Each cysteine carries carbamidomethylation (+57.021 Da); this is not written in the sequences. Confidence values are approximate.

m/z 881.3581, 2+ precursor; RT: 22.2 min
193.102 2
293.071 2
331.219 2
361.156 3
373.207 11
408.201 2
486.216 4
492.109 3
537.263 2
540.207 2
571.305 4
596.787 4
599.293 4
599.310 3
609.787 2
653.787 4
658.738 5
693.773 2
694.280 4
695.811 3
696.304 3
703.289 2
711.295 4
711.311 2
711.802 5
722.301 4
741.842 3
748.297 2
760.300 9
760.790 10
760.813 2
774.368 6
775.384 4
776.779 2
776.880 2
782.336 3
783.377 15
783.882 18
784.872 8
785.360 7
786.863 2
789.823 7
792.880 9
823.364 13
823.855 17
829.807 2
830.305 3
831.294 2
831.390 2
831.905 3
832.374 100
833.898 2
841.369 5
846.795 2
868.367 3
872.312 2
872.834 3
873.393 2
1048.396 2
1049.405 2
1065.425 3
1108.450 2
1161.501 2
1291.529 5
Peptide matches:
* LEDQLS[+79.9663]EGRNS[+79.9663]PEK - very high, 99%
Modified residues: phosphorylation on S6 and phosphorylation on S11
Molecular formula: C65H110N20O33P2
Calculated monoisotopic mass: 1760.7019 Da
Explained intensity: 42%
Protein's organism: Homo sapiens
Peaks accounted for:
  373.207 y3
  540.207 y4
  760.300 y12^2+
  486.216 b4
  599.310 b5
  1108.450 b9
  1065.425 y9-H3PO4
  653.787 y11-H3PO4^2+
  693.773 y11-H2O^2+
  694.280 y11-NH3^2+
  711.311 y12-H3PO4^2+
  748.297 b6-H2O
  1291.529 b11-H3PO4
  571.305 a5
  832.374 prec-H3PO4^2+
  872.834 prec-NH3^2+

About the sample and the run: The sample was obtained from Homo sapiens. Proteins were subjected to digestion with trypsin. Instrument = autoflex.